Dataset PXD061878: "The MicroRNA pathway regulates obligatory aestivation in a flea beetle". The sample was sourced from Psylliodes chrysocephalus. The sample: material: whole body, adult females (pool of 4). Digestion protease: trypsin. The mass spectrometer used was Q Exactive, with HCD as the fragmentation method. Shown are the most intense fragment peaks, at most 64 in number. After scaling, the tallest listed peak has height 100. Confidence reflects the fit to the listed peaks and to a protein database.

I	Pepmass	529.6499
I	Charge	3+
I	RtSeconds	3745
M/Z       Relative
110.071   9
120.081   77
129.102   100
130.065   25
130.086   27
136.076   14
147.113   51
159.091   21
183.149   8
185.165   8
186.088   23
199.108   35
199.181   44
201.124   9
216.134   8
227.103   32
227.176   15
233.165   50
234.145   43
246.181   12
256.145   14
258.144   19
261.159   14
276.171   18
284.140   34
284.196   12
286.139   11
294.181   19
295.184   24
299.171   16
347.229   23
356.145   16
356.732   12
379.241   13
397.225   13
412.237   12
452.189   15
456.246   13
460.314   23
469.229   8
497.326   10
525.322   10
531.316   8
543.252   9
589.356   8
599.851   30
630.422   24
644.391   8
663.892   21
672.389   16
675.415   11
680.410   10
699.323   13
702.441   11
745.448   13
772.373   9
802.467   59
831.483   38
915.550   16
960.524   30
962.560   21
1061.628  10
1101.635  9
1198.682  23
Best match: LFKPWLGDGLLISK [99%]
Formula: C78H123N17O18
Monoisotopic mass: 1585.9232 Da
Matched intensity: 63%
Backbone bonds with an ion: 11 of 13
Source protein: Cytochrome P450 (PSYICH_LOCUS4892, A0A9P0CI13)
Residues: 128-141
Protein's organism: Psylliodes chrysocephalus
Ion assignments:
120.081 → immonium F
129.102 → y1-H2O+
130.086 → y1-NH3+
147.113 → y1+
159.091 → immonium W
199.181 → int LL-CO
201.124 → int IS
216.134 → y2-H2O+
227.176 → int LL
233.165 → a2+
234.145 → y2+
256.145 → int PW-CO
261.159 → b2+
276.171 → int FK
284.140 → int PW
284.196 → int GLL
286.139 → int LGD
347.229 → y3+
397.225 → int PWL
412.237 → int KPW
460.314 → y4+
525.322 → int KPWL
599.851 → y11++
630.422 → y6+
644.391 → a5+
663.892 → y12++
672.389 → b5+
745.448 → y7+
802.467 → y8+
915.550 → y9+
1101.635 → y10+
1198.682 → y11+